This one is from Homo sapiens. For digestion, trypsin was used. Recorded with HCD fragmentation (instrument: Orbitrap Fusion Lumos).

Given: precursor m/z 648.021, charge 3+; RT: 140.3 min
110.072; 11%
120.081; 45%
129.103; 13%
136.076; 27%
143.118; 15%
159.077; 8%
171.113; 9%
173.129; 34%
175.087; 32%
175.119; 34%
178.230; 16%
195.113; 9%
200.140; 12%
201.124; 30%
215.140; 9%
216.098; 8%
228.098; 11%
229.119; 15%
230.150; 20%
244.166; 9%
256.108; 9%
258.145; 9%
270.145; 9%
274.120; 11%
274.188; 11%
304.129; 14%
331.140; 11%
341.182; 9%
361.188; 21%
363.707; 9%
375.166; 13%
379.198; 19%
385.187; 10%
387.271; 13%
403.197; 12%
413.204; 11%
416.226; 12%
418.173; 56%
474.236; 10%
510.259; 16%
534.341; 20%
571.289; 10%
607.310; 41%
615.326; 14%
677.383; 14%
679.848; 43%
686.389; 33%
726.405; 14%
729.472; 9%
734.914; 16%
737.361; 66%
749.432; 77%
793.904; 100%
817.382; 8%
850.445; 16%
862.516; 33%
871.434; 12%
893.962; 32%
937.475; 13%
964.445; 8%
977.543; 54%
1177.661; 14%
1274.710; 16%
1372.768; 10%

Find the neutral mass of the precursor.
Computed: 1941.041 Da. Method: (m/z − 1.00728) × 3.

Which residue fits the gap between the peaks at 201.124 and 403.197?
Taking the difference yields 202.073, in agreement with tryptophan (W) with oxidation, residue mass 202.074.

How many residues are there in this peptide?
17 residues long.

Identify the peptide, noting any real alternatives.
  VTW[Oxidation]APPPSIDLTNFLVR (90%)

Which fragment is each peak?
| m/z | ion |
|---|---|
| 120.081 | imm F |
| 173.129 | a2 |
| 175.119 | y1 |
| 201.124 | b2 |
| 274.188 | y2 |
| 375.166 | internal TW[Oxidation]A |
| 379.198 | internal PPPS |
| 385.187 | b3-H2O |
| 387.271 | y3 |
| 403.197 | b3 |
| 413.204 | internal PSID |
| 474.236 | b4 |
| 510.259 | internal PPSID |
| 534.341 | y4 |
| 571.289 | b5 |
| 607.310 | internal PPPSID |
| 677.383 | y12-H2O^2 |
| 686.389 | y12^2 |
| 726.405 | y13-NH3^2 |
| 734.914 | y13^2 |
| 749.432 | y6 |
| 862.516 | y7 |
| 977.543 | y8 |
| 1177.661 | y10 |
| 1274.710 | y11 |